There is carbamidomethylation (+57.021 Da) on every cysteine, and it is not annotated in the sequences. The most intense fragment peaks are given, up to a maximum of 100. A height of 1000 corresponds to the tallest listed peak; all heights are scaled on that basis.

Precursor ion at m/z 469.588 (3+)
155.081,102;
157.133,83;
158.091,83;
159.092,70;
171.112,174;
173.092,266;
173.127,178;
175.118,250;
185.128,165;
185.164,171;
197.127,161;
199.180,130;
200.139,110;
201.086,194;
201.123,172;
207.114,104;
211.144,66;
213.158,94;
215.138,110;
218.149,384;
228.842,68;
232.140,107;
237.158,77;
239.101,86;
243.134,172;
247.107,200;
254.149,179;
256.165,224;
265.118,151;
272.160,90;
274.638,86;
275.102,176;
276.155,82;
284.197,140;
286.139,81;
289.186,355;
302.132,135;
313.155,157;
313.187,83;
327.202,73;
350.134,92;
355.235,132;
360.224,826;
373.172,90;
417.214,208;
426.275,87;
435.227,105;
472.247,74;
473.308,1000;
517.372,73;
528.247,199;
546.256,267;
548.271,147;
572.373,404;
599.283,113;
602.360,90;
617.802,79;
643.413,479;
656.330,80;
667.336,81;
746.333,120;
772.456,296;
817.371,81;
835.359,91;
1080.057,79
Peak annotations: 218.149 = y2 +AK, 289.186 = y3 +A, 360.224 = y4 +A, 473.308 = y5 +I, 237.158 = y5++, 572.373 = y6 +V, 643.413 = y7 +A, 772.456 = y8 +E, 350.134 = b3 +EYG, 200.139 = y2-H2O, 201.123 = y2-NH3, 272.160 = y3-NH3, 275.102 = b2-H2O, 546.256 = b5-H2O, 746.333 = b7-H2O, 817.371 = b8-H2O, 265.118 = a2, 155.081 = int TA-H2O, 157.133 = int IA-CO, 171.112 = int GI, 173.092 = int TA, 185.128 = int IA, 185.164 = int VI-CO, 197.127 = int IT-H2O, 201.086 = int AE, 213.158 = int VI, 215.138 = int IT, 256.165 = int IAA, 284.197 = int AVI, 302.132 = int TAE, 327.202 = int IAAA, 355.235 = int AVIA, 373.172 = int TAEA
Top candidate: EYGITAEAVIAAAK
Probability correct: 0.99
Modifications: none
Calculated mass: 1405.7453 Da
Measured neutral mass: 1405.742 Da
Order not shown by the fragments: E1-G3, I4-A6, A13-K14

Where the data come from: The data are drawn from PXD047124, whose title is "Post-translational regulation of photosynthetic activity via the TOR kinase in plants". In terms of species, the sample is from Nicotiana benthamiana. Sample conditions: material: leaf; treatment: biotin labelling; time: 2 h; extract: streptavidin enrichment of biotinylated proteins. The digestion used trypsin. Mass spectrometer: Q Exactive. Fragmentation method: HCD.